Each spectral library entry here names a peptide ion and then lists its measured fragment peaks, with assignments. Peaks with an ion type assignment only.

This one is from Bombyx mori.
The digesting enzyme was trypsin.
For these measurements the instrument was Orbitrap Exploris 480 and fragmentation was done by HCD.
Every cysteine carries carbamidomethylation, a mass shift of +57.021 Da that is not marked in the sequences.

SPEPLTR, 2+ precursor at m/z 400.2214
84.045  118 = imm E-H2O; 86.097  707 = imm L/I; 102.056  220 = imm E; 157.098  354 = a2; 175.120  156 = y1; 185.093  262 = b2;
243.658  83 = y4++; 276.169  81 = y2; 296.128  46 = b3-H2O; 314.137  66 = b3; 356.705  69 = y6++; 389.253  58 = y3;
469.280  55 = y4-NH3; 486.307  1000 = y4; 597.341  106 = y5-H2O; 615.350  239 = y5; 712.409  47 = y6
Estimated probability: 99%

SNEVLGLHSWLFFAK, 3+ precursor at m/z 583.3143
174.089  189 = a2; 183.114  92 = y3++; 184.072  67 = b2-H2O; 185.057  525 = b2-NH3; 185.166  129 = int(VL-CO); 200.141  84 = y2-H2O;
201.125  295 = y2-NH3; 202.084  1000 = b2; 213.161  68 = int(VL); 216.100  64 = int(NE-CO); 218.152  562 = y2; 225.100  118 = int(HS);
229.119  114 = int(EV); 244.094  175 = int(NE); 251.152  88 = int(LH); 274.120  65 = int(SW); 308.173  115 = int(GLH); 314.100  402 = b3-NH3;
331.127  438 = b3; 343.164  64 = int(NEV); 365.221  377 = y3; 387.203  73 = int(SWL); 413.171  72 = b4-NH3; 421.260  83 = int(LGLH);
509.274  88 = y8-H2O++; 512.290  279 = y4; 518.277  276 = y8++; 524.266  69 = int(LHSW); 603.331  233 = y10++; 625.375  158 = y5;
659.875  227 = y11++; 811.456  223 = y6; 898.488  511 = y7; 1035.552  312 = y8; 1205.649  133 = y10
Estimated probability: 99%

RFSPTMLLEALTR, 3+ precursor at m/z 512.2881
157.110  18 = y1-H2O; 158.094  32 = y1-NH3; 173.093  19 = int(EA-CO); 175.120  192 = y1; 185.130  23 = int(AL); 199.182  100 = int(LL-CO);
201.089  37 = int(EA); 215.141  93 = int(LT); 217.139  39 = int(ML-CO); 227.177  46 = int(LL); 245.133  17 = int(ML); 259.140  97 = y2-NH3;
276.168  118 = y2; 295.167  16 = y5++; 304.182  15 = b2; 314.172  74 = int(LEA); 363.217  15 = a3; 372.227  34 = y3-NH3;
389.255  139 = y3; 391.212  89 = b3; 460.290  486 = y4; 571.308  277 = b5-H2O; 589.328  1000 = y5; 684.411  20 = y6-H2O;
685.400  19 = y6-NH3; 692.360  231 = a6; 702.422  472 = y6; 720.354  679 = b6; 805.444  245 = a7; 815.503  156 = y7;
833.439  358 = b7; 946.537  72 = y8
Estimated probability: 99%